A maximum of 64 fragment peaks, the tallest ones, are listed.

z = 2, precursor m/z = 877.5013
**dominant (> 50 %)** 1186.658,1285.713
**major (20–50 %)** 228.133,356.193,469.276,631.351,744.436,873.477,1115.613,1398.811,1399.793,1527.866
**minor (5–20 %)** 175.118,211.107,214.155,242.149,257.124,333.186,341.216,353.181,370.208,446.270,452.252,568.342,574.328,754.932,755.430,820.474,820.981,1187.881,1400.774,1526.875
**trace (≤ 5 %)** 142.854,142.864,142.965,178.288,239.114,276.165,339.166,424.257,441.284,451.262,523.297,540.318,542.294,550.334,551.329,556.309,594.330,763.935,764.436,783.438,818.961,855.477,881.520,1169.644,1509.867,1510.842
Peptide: VQQLVAK(gg)ELGQIGTR
Est. probability: 99%
Elemental formula: C75H132N24O24
Error: +1.9 ppm
Matched intensity: 84%
Backbone bonds with an ion: 13 of 14
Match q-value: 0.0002
Protein: Lipid droplet-regulating VLDL assembly factor AUP1 (Aup1, P70295)
Position in protein: 244-258
Annotation: {"y1": 175.12, "y2": 276.17, "y3": 333.19, "y4": 446.27, "y5": 574.33, "y6": 631.35, "y7": 744.44, "y8": 873.48, "y9": 1115.61, "y10": 1186.66, "y11": 1285.71, "y12": 1398.81, "y13": 1526.88, "y13^2": 763.94, "b2": 228.13, "b3": 356.19, "b4": 469.28, "b5": 568.34, "b7": 881.52, "y5-H2O": 556.31, "y8-H2O": 855.48, "y13-H2O^2": 754.93, "y13-NH3^2": 755.43, "y14-H2O^2": 818.96, "b2-NH3": 211.11, "b3-NH3": 339.17, "b4-H2O": 451.26, "b4-NH3": 452.25, "b5-H2O": 550.33, "internal QL-CO": 214.16, "internal QL": 242.15, "internal QQ": 257.12, "internal QLV": 341.22, "internal QQL": 370.21, "internal VAK(gg)E": 542.29, "y13^2+i": 764.44, "y13+i": 1527.87}

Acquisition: Derived from Mus musculus. Recorded for this sample: material: tibialis anterior muscle (pooled); extract: diGly (K-ε-GG) ubiquitin remnant peptide enrichment. The proteins had been digested by trypsin. MS2 spectra: HCD, acquired on Orbitrap Fusion Lumos.